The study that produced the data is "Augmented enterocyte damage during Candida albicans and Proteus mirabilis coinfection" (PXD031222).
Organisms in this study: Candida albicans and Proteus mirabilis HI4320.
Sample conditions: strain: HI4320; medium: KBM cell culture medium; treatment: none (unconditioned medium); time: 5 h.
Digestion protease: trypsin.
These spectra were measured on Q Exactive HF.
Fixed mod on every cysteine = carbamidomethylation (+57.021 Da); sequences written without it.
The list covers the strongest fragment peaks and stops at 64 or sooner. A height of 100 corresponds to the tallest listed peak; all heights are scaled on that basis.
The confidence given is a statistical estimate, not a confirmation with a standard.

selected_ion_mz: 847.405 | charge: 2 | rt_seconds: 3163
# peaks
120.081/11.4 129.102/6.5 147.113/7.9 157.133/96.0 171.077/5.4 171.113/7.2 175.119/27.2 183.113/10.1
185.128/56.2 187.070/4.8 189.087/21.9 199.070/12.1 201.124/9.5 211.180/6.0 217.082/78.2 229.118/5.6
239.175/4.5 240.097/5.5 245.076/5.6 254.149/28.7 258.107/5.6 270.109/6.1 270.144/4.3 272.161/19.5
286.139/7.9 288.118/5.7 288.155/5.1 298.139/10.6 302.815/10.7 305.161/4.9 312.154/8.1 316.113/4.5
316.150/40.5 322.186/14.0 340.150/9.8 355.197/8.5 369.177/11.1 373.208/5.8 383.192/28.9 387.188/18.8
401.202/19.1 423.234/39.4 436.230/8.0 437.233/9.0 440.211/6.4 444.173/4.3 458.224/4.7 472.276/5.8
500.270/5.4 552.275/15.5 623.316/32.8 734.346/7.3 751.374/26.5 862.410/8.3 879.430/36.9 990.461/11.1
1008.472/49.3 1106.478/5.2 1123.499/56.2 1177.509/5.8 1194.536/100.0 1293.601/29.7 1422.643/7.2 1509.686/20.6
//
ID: AISEVADEQQAETFR
Assignment confidence: confident, 99%
Mods: none | Formula: C71H112N20O28 | Monoisotopic mass: 1692.7955 Da | Explained intensity: 89% | Backbone bonds with an ion: 13 of 14 | From protein: DUF2594 family protein (PMI1453, B4EX88) | Location: 47-61 | Organism: Proteus mirabilis | Neutral mass: 1692.795 Da | Residues whose order the peaks leave open: A1-I2
Peak labels: 1194.536 y10, 157.133 a2, 217.082 int SE, 185.128 b2, 1123.499 y9, 1008.472 y8, 316.150 int SEV, 423.234 y3, 879.430 y7, 623.316 y5, 1293.601 y11, 383.192 b4-H2O, 254.149 b3-H2O, 175.119 y1, 751.374 y6, 189.087 int SE-CO, 1509.686 y13, 272.161 b3, 401.202 b4, 387.188 int SEVA, 552.275 y4, 322.186 y2, 199.070 int SE-H2O, 120.081 imm(F), 990.461 y8-H2O, 298.139 int SEV-H2O, 183.113 int IS-H2O, 201.124 int IS, 862.410 y7-NH3, 286.139 int VAD, 734.346 y6-NH3, 1422.643 y12, 171.113 int VA, 373.208 a4, 1177.509 y10-NH3, 472.276 a5, 229.118 int EV, 258.107 int EQ, 245.076 int DE, 240.097 int EQ-H2O, 500.270 b5, 1106.478 y9-NH3, 305.161 y2-NH3, 187.070 int AD, 316.113 int ADE, 444.173 int ADEQ